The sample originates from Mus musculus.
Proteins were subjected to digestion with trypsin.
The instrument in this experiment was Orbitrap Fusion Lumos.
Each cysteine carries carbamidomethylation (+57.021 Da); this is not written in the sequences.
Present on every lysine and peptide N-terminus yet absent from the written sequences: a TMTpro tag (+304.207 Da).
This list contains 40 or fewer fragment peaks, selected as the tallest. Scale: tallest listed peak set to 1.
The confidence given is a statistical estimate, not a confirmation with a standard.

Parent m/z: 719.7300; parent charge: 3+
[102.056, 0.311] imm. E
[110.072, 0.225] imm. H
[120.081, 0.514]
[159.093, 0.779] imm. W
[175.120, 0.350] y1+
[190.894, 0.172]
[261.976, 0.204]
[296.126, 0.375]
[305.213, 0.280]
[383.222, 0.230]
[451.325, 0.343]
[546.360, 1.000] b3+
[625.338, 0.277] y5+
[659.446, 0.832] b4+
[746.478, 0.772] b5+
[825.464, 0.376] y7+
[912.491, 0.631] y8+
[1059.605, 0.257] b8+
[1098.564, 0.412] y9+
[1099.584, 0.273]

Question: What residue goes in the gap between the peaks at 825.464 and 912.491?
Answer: The step is 87.027; serine (S) has residue mass 87.032 and matches it.

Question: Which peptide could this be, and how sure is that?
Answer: ALGLSPSEWSSILEHAR
Certainty: 0.99

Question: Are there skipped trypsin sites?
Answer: Missed sites: 0.

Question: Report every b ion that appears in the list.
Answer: b3, b4, b5 and b8.

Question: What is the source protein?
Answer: CST complex subunit CTC1 (Ctc1, Q5SUQ9), residues 1091 to 1107.

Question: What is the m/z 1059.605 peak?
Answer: The ion b8+ accounts for m/z 1059.605: the first 8 residues (ALGLSPSE), charge 1+.